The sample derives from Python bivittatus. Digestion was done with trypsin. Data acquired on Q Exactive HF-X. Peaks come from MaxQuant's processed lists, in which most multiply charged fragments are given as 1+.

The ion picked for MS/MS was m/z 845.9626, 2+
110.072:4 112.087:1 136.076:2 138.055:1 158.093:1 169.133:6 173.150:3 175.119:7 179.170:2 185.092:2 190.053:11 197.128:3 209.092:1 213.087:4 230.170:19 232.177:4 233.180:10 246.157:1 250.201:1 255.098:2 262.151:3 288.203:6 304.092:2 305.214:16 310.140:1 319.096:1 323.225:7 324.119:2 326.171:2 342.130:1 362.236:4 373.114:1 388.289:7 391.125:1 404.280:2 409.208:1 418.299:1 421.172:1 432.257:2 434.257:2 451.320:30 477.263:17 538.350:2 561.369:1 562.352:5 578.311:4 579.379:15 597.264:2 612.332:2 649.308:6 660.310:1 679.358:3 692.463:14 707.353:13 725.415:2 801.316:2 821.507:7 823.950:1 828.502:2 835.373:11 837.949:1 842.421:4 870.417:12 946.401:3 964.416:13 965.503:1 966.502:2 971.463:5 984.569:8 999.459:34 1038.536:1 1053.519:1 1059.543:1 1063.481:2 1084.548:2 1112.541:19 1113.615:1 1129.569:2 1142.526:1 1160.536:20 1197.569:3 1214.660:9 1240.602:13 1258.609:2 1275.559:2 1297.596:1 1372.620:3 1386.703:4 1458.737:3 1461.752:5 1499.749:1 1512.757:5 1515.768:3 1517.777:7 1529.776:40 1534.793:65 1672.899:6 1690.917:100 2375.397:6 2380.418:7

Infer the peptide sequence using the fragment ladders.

Precursor m/z 845.9626, charge 2+, neutral mass 1689.911 Da.

Reading the y ions from the C-terminus, with water plus a proton (19.018) as the start:
y1 451.320: +432.302 = K(+304.21)
y2 579.379: +128.059 = Q
y3 692.463: +113.084 = L/I
y4 821.507: +129.044 = E
y5 984.569: +163.062 = Y
y6 1113.615: +129.046 = E
y7 1214.660: +101.045 = T
Subtracting the last y ion from MH+: 476.26 = a mass that would fit D + G, after taking off the terminal +304.21

b series, N-terminal residue first, counted from a proton (1.007):
b1 362.236: +361.229 = G with the terminal +304.21
b2 477.263: +115.027 = D
b3 578.311: +101.048 = T
b4 707.353: +129.042 = E
b5 870.417: +163.064 = Y
b6 999.459: +129.042 = E
b7 1112.541: +113.082 = L/I
b8 1240.602: +128.061 = Q
Final b -> MH+ less water: 432.31 = K(+304.21)

[TMTpro]-GDTEYEIQK[TMTpro], calculated mass 1689.907 Da, is the peptide that was matched. The masses do not tell L from I, so that choice is not read from the ladders.

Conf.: 99%
What each peak is:
136.08	immonium Y
305.21	cleaved tag
362.24	b1
451.32	y1
477.26	b2
561.37	y2-H2O
562.35	y2-NH3
578.31	b3
579.38	y2
679.36	a4
692.46	y3
707.35	b4
821.51	y4
842.42	a5
870.42	b5
971.46	a6
984.57	y5
999.46	b6
1084.55	a7
1112.54	b7
1113.62	y6
1214.66	y7
1240.60	b8
1690.92	prec